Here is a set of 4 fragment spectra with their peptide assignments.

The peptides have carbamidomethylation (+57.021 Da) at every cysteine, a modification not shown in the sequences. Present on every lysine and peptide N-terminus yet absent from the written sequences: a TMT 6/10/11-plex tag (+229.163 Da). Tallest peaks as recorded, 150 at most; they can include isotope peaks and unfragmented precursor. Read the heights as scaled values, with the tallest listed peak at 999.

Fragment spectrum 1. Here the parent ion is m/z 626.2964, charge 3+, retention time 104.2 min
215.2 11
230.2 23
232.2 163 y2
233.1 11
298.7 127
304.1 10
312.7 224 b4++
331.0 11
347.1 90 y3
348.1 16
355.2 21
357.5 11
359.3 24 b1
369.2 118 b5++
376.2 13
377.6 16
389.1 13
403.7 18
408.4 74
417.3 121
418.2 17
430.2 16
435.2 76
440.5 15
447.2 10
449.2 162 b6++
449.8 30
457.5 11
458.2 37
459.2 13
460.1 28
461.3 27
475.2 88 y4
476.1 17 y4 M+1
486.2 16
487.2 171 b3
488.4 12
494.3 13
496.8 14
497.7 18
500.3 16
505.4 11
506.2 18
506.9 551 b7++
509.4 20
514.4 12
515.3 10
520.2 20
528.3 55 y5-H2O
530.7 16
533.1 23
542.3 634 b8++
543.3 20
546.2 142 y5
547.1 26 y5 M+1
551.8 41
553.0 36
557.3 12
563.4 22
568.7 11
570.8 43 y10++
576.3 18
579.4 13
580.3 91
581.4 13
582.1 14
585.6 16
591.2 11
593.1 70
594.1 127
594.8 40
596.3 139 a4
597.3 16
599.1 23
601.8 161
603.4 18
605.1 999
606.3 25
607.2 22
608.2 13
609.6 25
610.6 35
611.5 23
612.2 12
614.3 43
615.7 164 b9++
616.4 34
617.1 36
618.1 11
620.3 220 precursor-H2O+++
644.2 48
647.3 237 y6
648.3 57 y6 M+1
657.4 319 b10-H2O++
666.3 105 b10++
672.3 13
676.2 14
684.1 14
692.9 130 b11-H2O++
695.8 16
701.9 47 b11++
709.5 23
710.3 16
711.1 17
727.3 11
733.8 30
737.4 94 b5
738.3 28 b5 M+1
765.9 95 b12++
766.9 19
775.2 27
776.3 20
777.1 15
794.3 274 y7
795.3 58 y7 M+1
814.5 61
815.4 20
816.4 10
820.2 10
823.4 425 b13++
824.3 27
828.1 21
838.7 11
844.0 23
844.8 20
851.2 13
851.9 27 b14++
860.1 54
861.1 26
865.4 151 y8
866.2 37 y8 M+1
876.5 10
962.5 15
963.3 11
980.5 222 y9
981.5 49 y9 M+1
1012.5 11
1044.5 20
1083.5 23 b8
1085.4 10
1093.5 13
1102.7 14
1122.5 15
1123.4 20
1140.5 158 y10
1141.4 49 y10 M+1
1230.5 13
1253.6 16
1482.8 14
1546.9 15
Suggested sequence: EAGHLCDAFTAQN(+0.98)GR - 99%
Chemical formula: C75[13C]4H122N23[15N]O27S
Calculated monoisotopic mass: 1875.8737 Da
Mass error: -3.3 ppm
Share of listed intensity explained: 59%
Order taken from the database: A2-G3

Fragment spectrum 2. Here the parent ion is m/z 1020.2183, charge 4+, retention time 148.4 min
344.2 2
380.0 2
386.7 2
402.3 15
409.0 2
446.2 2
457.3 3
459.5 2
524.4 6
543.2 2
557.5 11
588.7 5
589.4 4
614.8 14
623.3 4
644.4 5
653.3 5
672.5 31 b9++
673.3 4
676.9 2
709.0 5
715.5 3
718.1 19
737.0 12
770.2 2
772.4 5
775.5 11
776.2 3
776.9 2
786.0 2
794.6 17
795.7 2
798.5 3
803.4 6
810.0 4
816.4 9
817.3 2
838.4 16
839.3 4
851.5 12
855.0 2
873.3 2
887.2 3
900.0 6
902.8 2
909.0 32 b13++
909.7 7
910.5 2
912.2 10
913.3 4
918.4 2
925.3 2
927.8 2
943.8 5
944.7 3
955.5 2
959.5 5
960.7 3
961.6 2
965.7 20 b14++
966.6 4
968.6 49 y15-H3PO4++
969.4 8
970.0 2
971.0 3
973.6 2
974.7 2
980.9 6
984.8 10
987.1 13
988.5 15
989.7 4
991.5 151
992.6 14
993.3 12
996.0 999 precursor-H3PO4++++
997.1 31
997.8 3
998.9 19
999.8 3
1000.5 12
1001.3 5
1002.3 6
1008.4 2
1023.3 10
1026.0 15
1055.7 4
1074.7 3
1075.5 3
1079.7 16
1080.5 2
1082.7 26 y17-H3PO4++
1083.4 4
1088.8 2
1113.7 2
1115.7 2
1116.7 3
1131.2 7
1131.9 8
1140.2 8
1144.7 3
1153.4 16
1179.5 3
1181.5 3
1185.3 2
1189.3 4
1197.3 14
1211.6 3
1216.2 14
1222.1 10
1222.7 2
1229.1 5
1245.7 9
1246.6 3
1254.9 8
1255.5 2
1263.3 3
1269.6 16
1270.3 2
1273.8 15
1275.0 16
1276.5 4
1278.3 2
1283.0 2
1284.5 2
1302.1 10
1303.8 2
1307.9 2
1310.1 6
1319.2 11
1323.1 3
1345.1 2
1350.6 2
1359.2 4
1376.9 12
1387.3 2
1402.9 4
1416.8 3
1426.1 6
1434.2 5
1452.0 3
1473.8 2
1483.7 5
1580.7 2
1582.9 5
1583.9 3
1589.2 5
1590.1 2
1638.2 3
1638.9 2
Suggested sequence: KGATPAEDDEDNDIDLFGS(+79.97)DEEEEDKEAAR - 95%
Chemical formula: C158[13C]12H265N39[15N]3O71P
Calculated monoisotopic mass: 4076.8468 Da
Mass error: -0.7 ppm
Share of listed intensity explained: 54%
Order taken from the database: K1-D9, E10-D13, D15-R30

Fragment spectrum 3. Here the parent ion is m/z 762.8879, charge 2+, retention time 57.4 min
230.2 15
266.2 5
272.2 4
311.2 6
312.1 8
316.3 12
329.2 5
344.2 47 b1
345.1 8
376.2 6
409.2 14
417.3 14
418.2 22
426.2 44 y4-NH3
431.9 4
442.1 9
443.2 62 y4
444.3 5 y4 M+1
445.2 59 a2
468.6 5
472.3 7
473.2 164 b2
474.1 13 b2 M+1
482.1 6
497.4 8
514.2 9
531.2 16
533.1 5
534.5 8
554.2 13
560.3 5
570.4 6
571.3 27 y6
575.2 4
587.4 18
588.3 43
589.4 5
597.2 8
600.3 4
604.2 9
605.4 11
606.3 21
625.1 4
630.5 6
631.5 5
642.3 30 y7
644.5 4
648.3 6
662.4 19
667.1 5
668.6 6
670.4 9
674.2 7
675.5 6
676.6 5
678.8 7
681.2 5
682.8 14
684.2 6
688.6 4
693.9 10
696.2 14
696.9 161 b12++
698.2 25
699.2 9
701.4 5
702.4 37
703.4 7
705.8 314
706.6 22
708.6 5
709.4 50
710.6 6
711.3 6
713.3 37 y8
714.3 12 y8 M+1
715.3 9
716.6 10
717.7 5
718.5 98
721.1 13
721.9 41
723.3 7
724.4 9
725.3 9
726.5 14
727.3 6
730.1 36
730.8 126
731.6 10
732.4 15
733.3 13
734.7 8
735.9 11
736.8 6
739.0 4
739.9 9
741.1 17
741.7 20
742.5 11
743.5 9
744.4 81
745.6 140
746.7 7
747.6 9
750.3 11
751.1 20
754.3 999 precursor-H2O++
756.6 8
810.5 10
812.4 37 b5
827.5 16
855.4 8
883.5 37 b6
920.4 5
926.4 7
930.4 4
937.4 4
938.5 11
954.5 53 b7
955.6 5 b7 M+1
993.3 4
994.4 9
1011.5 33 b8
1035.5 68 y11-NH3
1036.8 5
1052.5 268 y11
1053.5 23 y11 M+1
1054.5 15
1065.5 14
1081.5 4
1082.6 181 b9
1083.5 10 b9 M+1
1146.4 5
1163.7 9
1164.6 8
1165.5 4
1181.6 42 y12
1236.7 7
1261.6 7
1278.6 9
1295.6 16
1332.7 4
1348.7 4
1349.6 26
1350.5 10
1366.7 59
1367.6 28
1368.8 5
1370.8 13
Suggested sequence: NEPQNAAGAPGRN - 99%
Chemical formula: C59[13C]4H102N21[15N]O22
Calculated monoisotopic mass: 1523.7644 Da
Mass error: -2.0 ppm
Share of listed intensity explained: 54%
Order taken from the database: P3-N5, P10-R12

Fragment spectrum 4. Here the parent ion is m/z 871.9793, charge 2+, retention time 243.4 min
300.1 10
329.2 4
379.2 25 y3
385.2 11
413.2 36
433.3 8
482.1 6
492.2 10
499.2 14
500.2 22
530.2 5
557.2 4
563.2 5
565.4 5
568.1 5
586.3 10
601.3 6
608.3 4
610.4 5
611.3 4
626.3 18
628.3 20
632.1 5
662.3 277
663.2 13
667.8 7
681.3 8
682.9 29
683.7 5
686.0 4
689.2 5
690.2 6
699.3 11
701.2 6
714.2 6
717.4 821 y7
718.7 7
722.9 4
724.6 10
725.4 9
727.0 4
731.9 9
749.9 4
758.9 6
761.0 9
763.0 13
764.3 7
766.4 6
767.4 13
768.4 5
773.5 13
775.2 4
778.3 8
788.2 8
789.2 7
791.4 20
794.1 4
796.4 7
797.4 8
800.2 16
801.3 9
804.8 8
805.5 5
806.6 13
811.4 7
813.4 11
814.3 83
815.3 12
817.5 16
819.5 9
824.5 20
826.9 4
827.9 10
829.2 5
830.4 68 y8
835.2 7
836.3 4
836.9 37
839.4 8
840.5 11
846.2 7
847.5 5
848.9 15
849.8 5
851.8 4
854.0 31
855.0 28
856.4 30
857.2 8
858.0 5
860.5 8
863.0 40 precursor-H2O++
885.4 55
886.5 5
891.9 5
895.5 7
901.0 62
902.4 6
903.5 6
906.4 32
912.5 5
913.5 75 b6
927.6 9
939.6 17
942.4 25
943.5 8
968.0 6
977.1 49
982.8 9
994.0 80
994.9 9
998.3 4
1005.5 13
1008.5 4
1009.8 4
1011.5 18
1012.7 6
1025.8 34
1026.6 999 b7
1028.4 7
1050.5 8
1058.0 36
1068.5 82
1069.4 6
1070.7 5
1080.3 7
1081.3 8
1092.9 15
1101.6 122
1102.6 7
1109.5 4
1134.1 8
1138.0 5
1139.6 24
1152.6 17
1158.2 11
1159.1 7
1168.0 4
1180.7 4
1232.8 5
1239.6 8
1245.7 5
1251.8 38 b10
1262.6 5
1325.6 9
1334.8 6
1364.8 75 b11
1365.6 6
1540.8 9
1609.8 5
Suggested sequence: VLEDNLLPGAICSL - 90%
Chemical formula: C74[13C]4H132N17[15N]O24S
Calculated monoisotopic mass: 1741.9487 Da
Mass error: -2.7 ppm
Share of listed intensity explained: 50%
Order taken from the database: V1-L6, P8-A10, C12-L14

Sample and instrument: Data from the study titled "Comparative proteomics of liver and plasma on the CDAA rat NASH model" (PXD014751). Species of origin: Rattus norvegicus. Sample details: strain: Han Wistar (RjHan:WI); time: 12 weeks on diet; diet: CDAA and CSAA animals mixed in one TMT plex. Proteins were cut into peptides with trypsin. Instrument and fragmentation method: Orbitrap Fusion Lumos, CID. The fragment scans are low resolution (about ±0.5 m/z).